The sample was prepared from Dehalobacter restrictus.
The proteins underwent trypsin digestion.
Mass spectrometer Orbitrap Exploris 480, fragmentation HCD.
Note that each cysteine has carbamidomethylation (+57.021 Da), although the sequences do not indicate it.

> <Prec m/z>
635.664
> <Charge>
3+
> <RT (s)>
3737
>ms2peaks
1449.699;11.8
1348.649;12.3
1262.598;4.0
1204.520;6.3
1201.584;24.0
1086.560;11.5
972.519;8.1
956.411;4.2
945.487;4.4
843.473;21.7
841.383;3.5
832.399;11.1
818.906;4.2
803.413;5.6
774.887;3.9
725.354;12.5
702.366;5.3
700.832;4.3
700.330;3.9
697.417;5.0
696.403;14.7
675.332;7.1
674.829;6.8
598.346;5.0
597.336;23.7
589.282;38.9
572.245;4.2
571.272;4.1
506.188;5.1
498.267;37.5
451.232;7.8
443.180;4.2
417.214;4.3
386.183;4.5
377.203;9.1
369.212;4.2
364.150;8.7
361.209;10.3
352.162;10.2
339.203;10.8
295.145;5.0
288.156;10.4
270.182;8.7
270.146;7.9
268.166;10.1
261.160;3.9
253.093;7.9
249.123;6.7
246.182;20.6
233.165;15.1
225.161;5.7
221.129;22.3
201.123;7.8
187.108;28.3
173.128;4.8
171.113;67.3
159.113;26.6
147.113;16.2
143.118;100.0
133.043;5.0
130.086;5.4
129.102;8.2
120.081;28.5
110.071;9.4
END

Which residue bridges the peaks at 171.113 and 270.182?
The distance between the peaks is 99.069, which fits the residue mass of valine (V), 99.068.

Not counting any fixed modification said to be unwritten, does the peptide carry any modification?
None.

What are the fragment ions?
110.071 imm(H); 120.081 imm(F); 129.102 y1-H2O; 130.086 y1-NH3; 143.118 a2; 147.113 y1; 159.113 int VS-CO; 171.113 b2; 173.128 int VT-CO; 187.108 int VS; 201.123 int VT; 221.129 int TF-CO; 246.182 y2; 249.123 int TF; 253.093 int HD; 270.146 int SVT-H2O; 270.182 b3; 288.156 int SVT; 339.203 b4-H2O; 352.162 int VHD; 361.209 y3; 364.150 int TFD; 451.232 int VVHD; 498.267 y4; 506.188 int FDNE; 597.336 y5; 674.829 y11++; 675.332 y11++ isotope; 696.403 y6; 725.354 y12++; 774.887 y13++; 843.473 y7; 972.519 y8; 1086.560 y9; 1201.584 y10; 1348.649 y11; 1449.699 y12

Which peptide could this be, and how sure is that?
#1 AVVSVTFDNEFVVHDVK | 99%
Looks chimeric with: LFTFHADICTLPDTEK, 3+, precursor 636.65. Ions: 261.160 b2; 377.203 y3; 589.282 y5; 702.366 y6; 803.413 y7; 832.399 b7; 945.487 b8; 1262.598 y11